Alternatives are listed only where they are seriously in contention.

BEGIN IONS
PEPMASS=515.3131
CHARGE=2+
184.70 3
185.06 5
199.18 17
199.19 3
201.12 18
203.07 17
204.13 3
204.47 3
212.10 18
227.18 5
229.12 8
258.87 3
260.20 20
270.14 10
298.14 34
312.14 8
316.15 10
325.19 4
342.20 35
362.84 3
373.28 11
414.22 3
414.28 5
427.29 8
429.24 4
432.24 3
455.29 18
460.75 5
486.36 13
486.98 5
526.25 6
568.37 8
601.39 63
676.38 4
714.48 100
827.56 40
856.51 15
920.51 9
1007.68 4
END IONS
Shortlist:
1) DSLIDIILK, probability 0.99
Modified residues: none; Elemental formula: C47H84N10O15; Theoretical neutral mass: 1028.6118 Da; Error: -0.1 ppm; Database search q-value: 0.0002; From protein: THO complex subunit HPR1 (HPR1, P17629); Neutral mass: 1028.612 Da
Peak identities: 185.06: b2-H2O, 199.18: int. LI-CO, 201.12: int. SL, 203.07: b2, 227.18: int. LI, 229.12: int. ID, 260.20: y2, 298.14: b3-H2O, 316.15: b3, 342.20: int. LID, 373.28: y3, 414.28: y7^2, 429.24: b4, 455.29: int. LIDI, 486.36: y4, 526.25: b5-H2O, 601.39: y5, 714.48: y6, 827.56: y7

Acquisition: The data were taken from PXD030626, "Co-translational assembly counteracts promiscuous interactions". Organism: Saccharomyces cerevisiae. Sample conditions: material: affinity pull-down eluate. Proteins were cut into peptides with trypsin. The instrument in this experiment was Orbitrap Fusion Lumos. Multiply charged fragments may be listed at their singly charged m/z, since the data were charge-deconvoluted.